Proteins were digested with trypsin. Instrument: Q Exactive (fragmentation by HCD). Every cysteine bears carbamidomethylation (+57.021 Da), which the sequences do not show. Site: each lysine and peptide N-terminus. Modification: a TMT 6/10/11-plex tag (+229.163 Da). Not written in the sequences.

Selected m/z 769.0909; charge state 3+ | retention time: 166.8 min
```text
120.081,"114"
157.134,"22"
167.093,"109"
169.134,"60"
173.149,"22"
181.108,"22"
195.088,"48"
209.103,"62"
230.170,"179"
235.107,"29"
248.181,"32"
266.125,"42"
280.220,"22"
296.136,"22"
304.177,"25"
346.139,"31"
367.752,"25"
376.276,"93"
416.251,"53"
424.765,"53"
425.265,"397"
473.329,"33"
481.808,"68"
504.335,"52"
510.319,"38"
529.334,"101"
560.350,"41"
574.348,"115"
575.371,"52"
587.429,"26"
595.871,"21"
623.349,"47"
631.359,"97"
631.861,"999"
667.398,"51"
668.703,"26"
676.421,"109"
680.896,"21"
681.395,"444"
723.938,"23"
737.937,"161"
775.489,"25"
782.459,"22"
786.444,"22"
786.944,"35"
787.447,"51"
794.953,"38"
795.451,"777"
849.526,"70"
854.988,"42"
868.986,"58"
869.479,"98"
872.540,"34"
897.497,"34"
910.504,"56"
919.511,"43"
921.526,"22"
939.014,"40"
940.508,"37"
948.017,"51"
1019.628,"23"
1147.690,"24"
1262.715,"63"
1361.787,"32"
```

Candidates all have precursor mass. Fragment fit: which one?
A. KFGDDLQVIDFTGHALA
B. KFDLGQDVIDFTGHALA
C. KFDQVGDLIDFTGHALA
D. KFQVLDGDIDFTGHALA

Option B, KFDLGQDVIDFTGHALA. Count of matched b and y ions: 11 for A, 18 for B, 11 for C and 9 for D.

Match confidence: very high, 99%
Peak labels: 587.429 b1+; 367.752 b2++; 849.526 b3+; 425.265 b3++; 481.808 b4++; 1019.628 b5+; 510.319 b5++; 1147.690 b6+; 574.348 b6++; 1262.715 b7+; 631.861 b7++; 1361.787 b8+; 681.395 b8++; 737.937 b9++; 795.451 b10++; 868.986 b11++; 919.511 b12++; 948.017 b13++; 623.349 b7-NH3++; 786.444 b10-H2O++; 786.944 b10-NH3++; 910.504 b12-H2O++; 939.014 b13-H2O++; 167.093 GH-CO internal; 181.108 HA-CO internal; 195.088 GH internal; 209.103 HA internal; 266.125 GHA internal; 296.136 TGH internal; 120.081 F immonium; 230.170 intact tag; 787.447 b10-NH3++ isotope